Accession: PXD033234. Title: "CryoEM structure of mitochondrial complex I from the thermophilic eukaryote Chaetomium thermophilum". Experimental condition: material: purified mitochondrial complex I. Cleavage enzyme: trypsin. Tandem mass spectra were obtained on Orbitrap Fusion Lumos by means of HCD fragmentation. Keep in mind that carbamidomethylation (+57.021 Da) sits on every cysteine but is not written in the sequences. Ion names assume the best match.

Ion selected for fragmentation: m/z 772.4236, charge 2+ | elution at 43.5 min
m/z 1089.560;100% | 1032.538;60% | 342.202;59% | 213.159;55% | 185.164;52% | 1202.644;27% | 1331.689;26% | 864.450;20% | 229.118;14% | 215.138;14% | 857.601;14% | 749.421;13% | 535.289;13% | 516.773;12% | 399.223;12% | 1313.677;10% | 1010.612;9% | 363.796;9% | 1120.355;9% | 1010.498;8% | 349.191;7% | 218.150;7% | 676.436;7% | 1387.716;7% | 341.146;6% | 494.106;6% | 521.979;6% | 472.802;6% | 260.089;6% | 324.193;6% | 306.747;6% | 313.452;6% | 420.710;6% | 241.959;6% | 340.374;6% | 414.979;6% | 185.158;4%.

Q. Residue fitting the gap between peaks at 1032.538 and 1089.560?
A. The residue matching the gap of 57.022 is glycine (G), residue mass 57.021.

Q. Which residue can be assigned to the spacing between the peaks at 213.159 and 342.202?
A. Gap: 129.043 | Match: glutamate (E) | Residue mass: 129.043

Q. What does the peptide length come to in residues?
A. It has 15 residues.

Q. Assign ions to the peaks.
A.
218.150	y2 +AK
349.191	y3 +M
535.289	y5 +SV
749.421	y7 +TL
864.450	y8 +D
1032.538	y10 +PA
516.773	y10^2
1089.560	y11 +G
1202.644	y12 +I
1331.689	y13 +E
213.159	b2 +IV
342.202	b3 +E
1313.677	y13-H2O
324.193	b3-H2O
185.164	a2
215.138	TL internal
229.118	VE internal
341.146	GPAD internal
399.223	VEIG internal

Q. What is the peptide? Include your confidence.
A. IVEIGPADTLSVMAK 0.99

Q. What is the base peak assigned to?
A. The ion y11 gives the peak at m/z 1089.560; it corresponds to the last 11 residues (GPADTLSVMAK), charge 1+.